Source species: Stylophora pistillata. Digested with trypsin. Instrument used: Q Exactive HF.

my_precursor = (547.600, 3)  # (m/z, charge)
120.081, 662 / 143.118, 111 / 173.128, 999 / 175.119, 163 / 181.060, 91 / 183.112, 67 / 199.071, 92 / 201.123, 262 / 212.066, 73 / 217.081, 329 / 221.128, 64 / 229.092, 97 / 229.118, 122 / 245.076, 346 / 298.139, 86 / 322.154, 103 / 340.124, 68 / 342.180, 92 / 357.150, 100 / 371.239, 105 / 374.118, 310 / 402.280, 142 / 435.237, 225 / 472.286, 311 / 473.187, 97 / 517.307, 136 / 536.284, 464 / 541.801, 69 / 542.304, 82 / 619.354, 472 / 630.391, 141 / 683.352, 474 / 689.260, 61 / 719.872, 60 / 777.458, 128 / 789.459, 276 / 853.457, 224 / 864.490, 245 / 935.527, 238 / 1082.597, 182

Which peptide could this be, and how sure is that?
DEEVESVGLFTLM[+15.9949]R
How sure: 99%

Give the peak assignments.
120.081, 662 F immonium / 143.118, 111 ? / 173.128, 999 ? / 175.119, 163 y1+ / 181.060, 91 ? / 183.112, 67 ? / 199.071, 92 ? / 201.123, 262 ? / 212.066, 73 ? / 217.081, 329 a2+ / 221.128, 64 ? / 229.092, 97 ? / 229.118, 122 internal-EV / 245.076, 346 b2+ / 298.139, 86 ? / 322.154, 103 y2+ / 340.124, 68 ? / 342.180, 92 y5++ / 357.150, 100 ? / 371.239, 105 y3-CH4SO+ / 374.118, 310 b3+ / 402.280, 142 ? / 435.237, 225 y3+ / 472.286, 311 y4-CH4SO+ / 473.187, 97 b4+ / 517.307, 136 ? / 536.284, 464 y4+ / 541.801, 69 ? / 542.304, 82 ? / 619.354, 472 y5-CH4SO+ / 630.391, 141 ? / 683.352, 474 y5+ / 689.260, 61 b6+ / 719.872, 60 ? / 777.458, 128 ? / 789.459, 276 y7-CH4SO+ / 853.457, 224 y7+ / 864.490, 245 ? / 935.527, 238 ? / 1082.597, 182 ?
Probably co-isolated: SLNNQFASFIDKVR, 3+, precursor 546.96. Ions: b2+ 201.12, y3+ 402.28, y4+ 517.31, y5+ 630.39, y6+ 777.46, y7+ 864.49, y8+ 935.53, y9+ 1082.60